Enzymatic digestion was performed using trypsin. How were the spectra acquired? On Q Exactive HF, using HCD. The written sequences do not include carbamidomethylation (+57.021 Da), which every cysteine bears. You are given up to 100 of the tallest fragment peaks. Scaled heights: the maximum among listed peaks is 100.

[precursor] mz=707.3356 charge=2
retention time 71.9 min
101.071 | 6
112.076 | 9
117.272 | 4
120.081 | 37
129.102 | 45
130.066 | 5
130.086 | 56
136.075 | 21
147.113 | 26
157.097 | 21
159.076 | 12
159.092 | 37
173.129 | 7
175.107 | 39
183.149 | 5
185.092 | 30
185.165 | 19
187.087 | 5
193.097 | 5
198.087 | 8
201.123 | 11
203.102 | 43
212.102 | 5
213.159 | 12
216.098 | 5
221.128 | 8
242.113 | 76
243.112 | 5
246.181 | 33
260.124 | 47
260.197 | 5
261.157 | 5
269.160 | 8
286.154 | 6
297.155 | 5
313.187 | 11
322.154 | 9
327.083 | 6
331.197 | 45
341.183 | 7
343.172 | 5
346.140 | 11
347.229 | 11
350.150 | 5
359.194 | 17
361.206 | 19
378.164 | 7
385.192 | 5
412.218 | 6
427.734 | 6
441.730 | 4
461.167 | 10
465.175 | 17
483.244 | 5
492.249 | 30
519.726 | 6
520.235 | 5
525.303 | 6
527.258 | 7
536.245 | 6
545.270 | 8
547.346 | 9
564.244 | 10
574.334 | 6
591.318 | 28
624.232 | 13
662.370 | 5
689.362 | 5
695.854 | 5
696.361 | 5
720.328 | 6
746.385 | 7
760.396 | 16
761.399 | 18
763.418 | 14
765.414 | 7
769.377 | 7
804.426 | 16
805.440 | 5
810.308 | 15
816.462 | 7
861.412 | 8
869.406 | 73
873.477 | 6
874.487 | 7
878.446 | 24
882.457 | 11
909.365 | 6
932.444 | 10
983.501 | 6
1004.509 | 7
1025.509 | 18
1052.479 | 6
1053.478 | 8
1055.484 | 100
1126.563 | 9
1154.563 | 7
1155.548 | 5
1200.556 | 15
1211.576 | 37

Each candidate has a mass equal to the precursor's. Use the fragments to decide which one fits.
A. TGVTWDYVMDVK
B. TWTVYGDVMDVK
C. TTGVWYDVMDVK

Candidate C: TTGVWYDVMDVK.

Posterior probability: 99%
Assignments:
mz,ion
129.102,y1-H2O
130.086,y1-NH3
136.075,imm Y
147.113,y1
157.097,internal GV
159.076,internal TG
159.092,imm W
175.107,a2
185.092,b2-H2O
203.102,b2
242.113,b3-H2O
246.181,y2
260.124,b3
286.154,internal VW
322.154,internal WY-CO
331.197,a4
341.183,b4-H2O
346.140,internal DVM
350.150,internal WY
359.194,b4
361.206,y3
378.164,internal YDV
461.167,internal DVMD
465.175,internal WYD
492.249,y4
519.726,y8-NH3^2+
527.258,b5-H2O
545.270,b5
564.244,internal VWYD
591.318,y5
869.406,y7
1053.478,b9
1055.484,y8
1154.563,y9
1211.576,y10
Another precursor seems to contribute: IPADKIEDLTFDTDSISIK/3 at m/z 707.70, with y2 260.197, y3 347.229, b5 525.303, y5 547.346, y6 662.370, y7 763.418, y8 878.446, b8 882.457, y9 1025.509, y10 1126.563